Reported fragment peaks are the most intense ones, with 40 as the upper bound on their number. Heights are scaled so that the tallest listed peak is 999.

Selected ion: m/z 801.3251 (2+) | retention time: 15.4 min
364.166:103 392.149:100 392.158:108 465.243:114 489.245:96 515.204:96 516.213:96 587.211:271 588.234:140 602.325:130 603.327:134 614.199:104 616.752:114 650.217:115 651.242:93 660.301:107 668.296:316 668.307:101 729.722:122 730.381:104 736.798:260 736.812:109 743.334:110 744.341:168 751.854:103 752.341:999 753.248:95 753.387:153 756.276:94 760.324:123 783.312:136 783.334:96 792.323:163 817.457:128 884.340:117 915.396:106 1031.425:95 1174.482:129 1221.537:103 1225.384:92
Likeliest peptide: EGPSGSGDSQLSAS[Phospho]SR
Chance of being right: 0.30
Also possible: EGPSGSGDSQLSASS[Phospho]R 0.30; EGPSGSGDSQLS[Phospho]ASSR 0.25
Positional isomers that this scan does not fully resolve.
Source protein: General transcription factor 3C polypeptide 1 (GTF3C1, Q12789)
Explained peaks, taking the likeliest candidate: 489.245 y5-98, 515.204 b6, 587.211 y5, 602.325 y6-98, 651.242 y13-17^2+, 730.381 y7-98, 736.798 y15^2+, 752.341 precursor-98^2+, 756.276 b9-18, 792.323 precursor-18^2+, 884.340 b10-18, 915.396 y8, 1174.482 y11

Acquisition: Sample organism: Homo sapiens. Sample conditions: strain: HEK293T; material: cell lysate; extract: TiO2 phosphopeptide enrichment. Digestion: trypsin.